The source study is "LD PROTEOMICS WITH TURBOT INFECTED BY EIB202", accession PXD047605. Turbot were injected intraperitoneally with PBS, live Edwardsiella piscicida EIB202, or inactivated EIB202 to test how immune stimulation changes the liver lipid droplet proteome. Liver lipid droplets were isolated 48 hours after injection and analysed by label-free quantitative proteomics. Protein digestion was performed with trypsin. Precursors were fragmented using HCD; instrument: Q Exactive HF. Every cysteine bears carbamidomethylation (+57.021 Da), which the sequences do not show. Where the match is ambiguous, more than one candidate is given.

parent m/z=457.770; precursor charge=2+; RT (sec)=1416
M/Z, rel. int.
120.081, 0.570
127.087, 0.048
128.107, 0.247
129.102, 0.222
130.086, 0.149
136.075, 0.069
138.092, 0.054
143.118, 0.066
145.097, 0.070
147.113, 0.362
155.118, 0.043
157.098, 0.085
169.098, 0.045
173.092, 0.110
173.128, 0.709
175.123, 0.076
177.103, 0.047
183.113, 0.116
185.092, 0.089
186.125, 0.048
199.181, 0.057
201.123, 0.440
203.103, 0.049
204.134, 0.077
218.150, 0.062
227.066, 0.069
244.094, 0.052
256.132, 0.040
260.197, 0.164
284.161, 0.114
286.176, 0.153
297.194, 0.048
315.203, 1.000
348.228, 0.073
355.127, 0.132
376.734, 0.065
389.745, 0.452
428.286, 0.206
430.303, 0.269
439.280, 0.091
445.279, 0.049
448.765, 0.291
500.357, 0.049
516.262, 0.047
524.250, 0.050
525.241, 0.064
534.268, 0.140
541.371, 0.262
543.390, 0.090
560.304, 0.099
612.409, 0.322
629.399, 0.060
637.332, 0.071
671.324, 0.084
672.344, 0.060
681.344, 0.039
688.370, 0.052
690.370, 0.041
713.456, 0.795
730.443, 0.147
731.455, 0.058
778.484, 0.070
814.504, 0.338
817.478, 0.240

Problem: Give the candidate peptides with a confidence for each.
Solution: QDQIGILK
ID confidence: 95%

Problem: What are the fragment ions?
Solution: y1-18 129.102; y1-17 130.086; y1 147.113; b2-17 227.066; b2 244.094; y2 260.197; b3-17 355.127; y4 430.303; precursor-18(2+) 448.765; b5-18 524.250; y5 543.390; b6-18 637.332

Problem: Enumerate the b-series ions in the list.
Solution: b2.